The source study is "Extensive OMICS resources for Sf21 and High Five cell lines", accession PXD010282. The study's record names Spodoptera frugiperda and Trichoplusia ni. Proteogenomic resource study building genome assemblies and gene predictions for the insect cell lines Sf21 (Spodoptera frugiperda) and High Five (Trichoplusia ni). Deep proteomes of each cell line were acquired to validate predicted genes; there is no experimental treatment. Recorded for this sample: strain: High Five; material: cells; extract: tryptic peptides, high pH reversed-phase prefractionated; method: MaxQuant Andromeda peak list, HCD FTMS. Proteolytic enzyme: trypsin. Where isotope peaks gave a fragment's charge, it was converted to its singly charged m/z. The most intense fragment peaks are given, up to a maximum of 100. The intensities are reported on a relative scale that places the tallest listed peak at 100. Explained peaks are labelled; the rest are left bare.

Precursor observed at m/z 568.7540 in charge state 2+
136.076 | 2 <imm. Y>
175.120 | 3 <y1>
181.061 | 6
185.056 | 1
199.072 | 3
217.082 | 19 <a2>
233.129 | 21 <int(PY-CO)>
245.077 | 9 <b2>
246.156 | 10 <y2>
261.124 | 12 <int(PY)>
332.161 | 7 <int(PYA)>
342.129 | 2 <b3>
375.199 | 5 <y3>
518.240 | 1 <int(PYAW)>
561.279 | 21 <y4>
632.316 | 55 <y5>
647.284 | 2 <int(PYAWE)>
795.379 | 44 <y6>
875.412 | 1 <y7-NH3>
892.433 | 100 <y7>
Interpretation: DEPYAWEAR
Probability: 0.99
Modified residues: none; Chemical formula: C51H69N13O17; Theoretical neutral mass: 1135.4934 Da; Mass error: +0.0 ppm; Intensity explained: 97%; Bond coverage: 7 of 8; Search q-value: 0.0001; Organism: Trichoplusia ni; Precursor neutral mass: 1135.493 Da; Stretches of unproven order: D1-E2